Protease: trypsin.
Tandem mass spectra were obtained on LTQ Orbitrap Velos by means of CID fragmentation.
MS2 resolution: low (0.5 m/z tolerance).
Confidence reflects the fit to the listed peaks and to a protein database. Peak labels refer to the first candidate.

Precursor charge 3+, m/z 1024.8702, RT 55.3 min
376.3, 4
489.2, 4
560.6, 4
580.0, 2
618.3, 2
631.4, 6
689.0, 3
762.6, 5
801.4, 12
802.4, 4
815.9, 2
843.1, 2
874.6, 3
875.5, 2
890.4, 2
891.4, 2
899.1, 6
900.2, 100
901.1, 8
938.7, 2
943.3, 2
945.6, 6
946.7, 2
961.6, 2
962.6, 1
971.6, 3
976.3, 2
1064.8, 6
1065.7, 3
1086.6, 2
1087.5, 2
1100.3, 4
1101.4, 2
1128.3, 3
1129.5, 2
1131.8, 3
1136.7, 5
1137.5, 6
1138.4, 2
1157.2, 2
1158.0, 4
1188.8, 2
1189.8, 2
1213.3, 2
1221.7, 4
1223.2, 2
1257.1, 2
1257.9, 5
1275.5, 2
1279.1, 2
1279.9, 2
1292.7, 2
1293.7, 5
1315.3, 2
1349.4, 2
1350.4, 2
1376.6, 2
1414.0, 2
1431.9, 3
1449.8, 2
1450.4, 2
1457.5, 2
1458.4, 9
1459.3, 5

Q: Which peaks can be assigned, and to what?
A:
| m/z | ion |
|---|---|
| 376.3 | y1+ |
| 489.2 | y2+ |
| 560.6 | y3+ |
| 631.4 | y4+ |
| 874.6 | y6+ |
| 945.6 | y7+ |
| 1131.8 | y9+ |
| 1188.8 | y10+ |
| 1136.7 | y17++ |
| 801.4 | b6+ |
| 580.0 | b7++ |
| 689.0 | b9++ |
| 762.6 | b10++ |
| 971.6 | b14++ |
| 1064.8 | b16++ |
| 1100.3 | b17++ |
| 1157.2 | b18++ |
| 1221.7 | b19++ |
| 1257.1 | b20++ |
| 1292.7 | b21++ |
| 1349.4 | b22++ |
| 802.4 | b6+ iso1 |
| 875.5 | y6+ iso1 |
| 946.7 | y7+ iso1 |
| 1189.8 | y10+ iso1 |

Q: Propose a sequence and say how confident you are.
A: (tmt)-NTAGLDK(tmt)AFFC(cam)NSGGEANEAAIK(tmt) (prob. 99%)

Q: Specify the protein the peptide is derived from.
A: acetylornithine transaminase (PECAL_2P31610, A0A8J2SC26), residues 129 to 151.

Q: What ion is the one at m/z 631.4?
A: m/z 631.4 is labelled y4+, which refers to the last 4 residues (AAIK), charge 1+.

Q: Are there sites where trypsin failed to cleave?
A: The enzyme failed to cut after K7, giving a count of 1.

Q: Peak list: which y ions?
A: y1, y2, y3, y4, y6, y7, y9, y10 and y17.